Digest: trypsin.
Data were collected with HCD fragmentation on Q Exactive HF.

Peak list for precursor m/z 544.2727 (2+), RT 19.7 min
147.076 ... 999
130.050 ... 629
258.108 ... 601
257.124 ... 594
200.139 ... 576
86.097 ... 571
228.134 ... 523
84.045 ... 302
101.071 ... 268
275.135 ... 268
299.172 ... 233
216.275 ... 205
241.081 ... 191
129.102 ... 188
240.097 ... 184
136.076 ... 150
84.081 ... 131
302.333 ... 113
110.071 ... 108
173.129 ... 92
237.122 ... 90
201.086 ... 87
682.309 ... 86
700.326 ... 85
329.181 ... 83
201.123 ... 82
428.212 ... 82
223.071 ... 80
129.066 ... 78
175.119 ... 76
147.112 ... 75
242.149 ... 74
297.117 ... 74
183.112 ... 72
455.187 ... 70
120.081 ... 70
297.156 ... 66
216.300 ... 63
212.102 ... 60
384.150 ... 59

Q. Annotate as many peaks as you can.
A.
84.045  imm. E-H2O
86.097  imm. L/I
101.071  imm. Q
129.066  y_1-H2O+
130.050  y_1-NH3+
147.076  y_1+
173.129  internal SI-CO
183.112  internal SI-H2O
200.139  a_2+
201.086  internal AE
201.123  internal SI
228.134  b_2+
242.149  internal IQ
257.124  y_2-H2O+
258.108  y_2-NH3+
275.135  y_2+
299.172  b_3+
329.181  internal QSI
428.212  b_4+
682.309  b_7-H2O+
700.326  b_7+

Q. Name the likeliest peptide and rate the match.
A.
  NLAEGQSIQQ	very strong, 99%